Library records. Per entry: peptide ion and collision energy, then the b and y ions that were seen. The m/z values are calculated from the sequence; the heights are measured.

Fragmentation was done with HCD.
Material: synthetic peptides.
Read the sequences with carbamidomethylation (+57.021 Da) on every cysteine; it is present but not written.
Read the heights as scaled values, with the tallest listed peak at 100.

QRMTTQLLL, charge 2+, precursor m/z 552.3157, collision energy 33
132.102 13 y1
245.186 22 y2
285.167 3 b2
309.655 2 b5++
373.684 12 b6++
430.226 7 b7++
486.768 1 b8++
517.255 5 b4
618.303 11 b5
746.361 98 b6
859.445 100 b7
972.530 10 b8
975.566 2 y8

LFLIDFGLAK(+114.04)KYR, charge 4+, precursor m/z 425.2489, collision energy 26
175.119 3 y1
261.160 34 b2
298.184 4 y6+++
317.191 3 y7+++
338.182 6 y2
354.711 5 y4++
366.214 10 y8+++
374.244 22 b3
390.230 29 y5++
442.251 1 y10+++
446.772 29 y6++
466.277 7 y3
475.283 100 y7++
479.945 2 y11+++
487.328 5 b4
528.968 2 y12+++
548.817 36 y8++
602.355 13 b5
606.330 53 y9++
662.872 28 y10++
708.415 4 y4
719.414 3 y11++
779.452 5 y5
949.558 1 y7

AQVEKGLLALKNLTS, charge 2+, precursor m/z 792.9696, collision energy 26
200.103 68 b2
207.098 11 y2
299.171 29 b3
320.182 2 y3
428.214 26 b4
434.225 9 y4
455.771 2 b9++
512.313 1 b10++
556.309 8 b5
562.320 38 y5
576.361 7 b11++
579.366 9 y11++
613.330 10 b6
633.382 53 b12++
643.888 10 y12++
675.404 28 y6
689.924 100 b13++
693.422 27 y13++
726.414 36 b7
740.448 96 b14++
746.441 29 y7
757.451 5 y14++
839.499 35 b8
859.525 15 y8
910.536 32 b9
972.609 4 y9
1023.620 50 b10
1029.630 29 y10
1151.715 16 b11
1157.725 12 y11
1265.758 2 b12
1286.768 8 y12
1378.842 2 b13
1385.836 7 y13

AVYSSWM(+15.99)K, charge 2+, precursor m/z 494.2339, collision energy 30
147.113 5 y1
171.113 47 b2
294.148 19 y2
334.176 3 b3
409.181 12 y6++
480.228 11 y3
567.260 30 y4
654.292 55 y5
817.355 100 y6
916.423 2 y7

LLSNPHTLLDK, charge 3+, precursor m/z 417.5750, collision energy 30
147.113 23 y1
227.175 15 b2
262.140 23 y2
363.711 28 y6++
375.224 10 y3
412.237 100 y7++
469.259 11 y8++
488.308 10 y4
512.775 39 y9++
552.806 1 b10++
569.317 21 y10++
589.356 33 y5
726.414 22 y6
763.410 5 b7
823.467 73 y7
876.494 2 b8
937.510 5 y8
1024.542 6 y9

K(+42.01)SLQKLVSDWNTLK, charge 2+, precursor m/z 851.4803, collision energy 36
147.113 54 y1
258.145 100 b2
260.197 41 y2
361.245 39 y3
371.229 86 b3
475.287 34 y4
499.287 37 b4
521.301 9 b9++
614.340 6 b10++
627.382 13 b5
661.367 75 y5
671.362 9 b11++
721.886 3 b12++
740.466 56 b6
766.428 6 y13++
776.394 19 y6
839.535 41 b7
863.426 62 y7
962.494 66 y8
1041.594 41 b9
1075.578 67 y9
1203.673 49 y10
1227.673 11 b10
1331.732 10 y11
1341.716 3 b11
1531.848 3 y13

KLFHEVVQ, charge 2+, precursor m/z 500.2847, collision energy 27
147.076 100 y1
242.186 3 b2
246.145 39 y2
328.182 7 b5++
345.213 1 y3
377.716 27 b6++
389.255 4 b3
427.250 21 b7++
474.256 3 y4
526.314 12 b4
611.315 8 y5
655.356 13 b5
754.425 52 b6
758.383 8 y6
853.493 80 b7
871.467 6 y7

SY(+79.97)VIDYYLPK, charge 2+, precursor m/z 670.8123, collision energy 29
147.113 7 y1
244.166 66 y2
331.069 100 b2
357.250 14 y3
430.137 63 b3
520.313 8 y4
543.221 9 b4
658.248 7 b5
683.376 17 y5
798.403 52 y6
821.312 6 b6
911.487 48 y7
984.375 8 b7
1010.556 53 y8
1097.459 1 b8
1253.585 5 y9

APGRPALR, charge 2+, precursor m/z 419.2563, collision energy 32
169.097 14 b2
175.119 100 y1
226.119 6 b3
306.701 5 y5++
335.211 12 y6++
382.220 20 b4
383.738 25 y7++
456.293 63 y4
550.310 5 b6
663.394 27 b7

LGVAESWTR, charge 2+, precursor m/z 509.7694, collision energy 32
171.113 23 b2
175.119 6 y1
270.181 15 b3
276.167 3 y2
341.218 3 b4
424.717 2 y7++
462.246 6 y3
549.278 35 y4
678.321 46 y5
749.358 100 y6
848.426 17 y7
905.448 53 y8

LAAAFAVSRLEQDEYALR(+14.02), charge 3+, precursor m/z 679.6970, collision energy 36
185.128 87 b2
189.135 35 y1
256.166 50 b3
302.219 4 y2
327.203 8 b4
373.256 5 y3
474.271 1 b5
536.319 17 y4
653.841 4 y10++
665.362 29 y5
697.357 23 y11++
746.891 37 y12++
780.389 10 y6
782.410 88 y13++
855.944 100 y14++
891.463 63 y15++
908.447 12 y7
926.981 91 y16++
962.500 36 y17++
1037.490 8 y8
1150.574 10 y9

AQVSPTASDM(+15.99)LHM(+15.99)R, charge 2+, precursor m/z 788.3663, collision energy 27
175.119 2 y1
200.103 100 b2
299.171 35 b3
322.154 10 y2
386.203 28 b4
459.213 10 y3
547.242 2 y9++
584.304 13 b6
595.768 88 y10++
639.284 83 y11++
655.341 13 b7
688.818 35 y12++
719.333 10 y5
752.848 2 y13++
834.360 6 y6
857.400 13 b9
921.392 23 y7
992.429 17 y8
1093.476 7 y9
1190.529 98 y10
1277.561 39 y11
1376.630 18 y12